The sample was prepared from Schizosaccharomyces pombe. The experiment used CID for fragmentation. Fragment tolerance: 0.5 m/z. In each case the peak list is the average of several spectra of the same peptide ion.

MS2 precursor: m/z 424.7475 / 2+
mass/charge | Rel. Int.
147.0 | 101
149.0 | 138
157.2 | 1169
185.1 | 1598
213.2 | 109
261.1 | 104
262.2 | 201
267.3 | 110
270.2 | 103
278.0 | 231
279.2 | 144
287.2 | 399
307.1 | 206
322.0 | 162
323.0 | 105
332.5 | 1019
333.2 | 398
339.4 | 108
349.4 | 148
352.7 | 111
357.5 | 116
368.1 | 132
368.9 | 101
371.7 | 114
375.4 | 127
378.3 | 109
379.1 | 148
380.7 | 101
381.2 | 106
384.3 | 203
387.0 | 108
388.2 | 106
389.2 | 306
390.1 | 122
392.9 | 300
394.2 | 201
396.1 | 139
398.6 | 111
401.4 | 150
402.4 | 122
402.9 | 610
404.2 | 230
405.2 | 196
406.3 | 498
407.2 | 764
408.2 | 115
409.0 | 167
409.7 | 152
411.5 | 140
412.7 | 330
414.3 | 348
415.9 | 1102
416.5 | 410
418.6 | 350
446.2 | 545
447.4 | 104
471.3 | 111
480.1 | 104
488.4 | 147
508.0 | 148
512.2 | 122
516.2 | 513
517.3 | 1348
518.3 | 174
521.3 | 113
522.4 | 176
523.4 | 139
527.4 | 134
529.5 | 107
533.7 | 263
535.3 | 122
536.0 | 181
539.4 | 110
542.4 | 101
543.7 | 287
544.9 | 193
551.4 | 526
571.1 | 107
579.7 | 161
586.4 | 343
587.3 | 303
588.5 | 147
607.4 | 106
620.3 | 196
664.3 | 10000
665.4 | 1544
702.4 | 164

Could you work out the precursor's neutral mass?
It comes to 847.480 Da, via (m/z − 1.00728) × 2.

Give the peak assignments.
664.3,y6
185.1,b2
665.4,y6 isotope
517.3,y5
157.2,a2
415.9,prec-H2O++
446.2,y4
516.2,b5
333.2,y3
389.2,y7++
262.2,y2
518.3,y5 isotope
447.4,y4 isotope

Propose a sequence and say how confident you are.
  ALFALADK	99%

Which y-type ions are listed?
y2, y3, y4, y5, y6 and y7.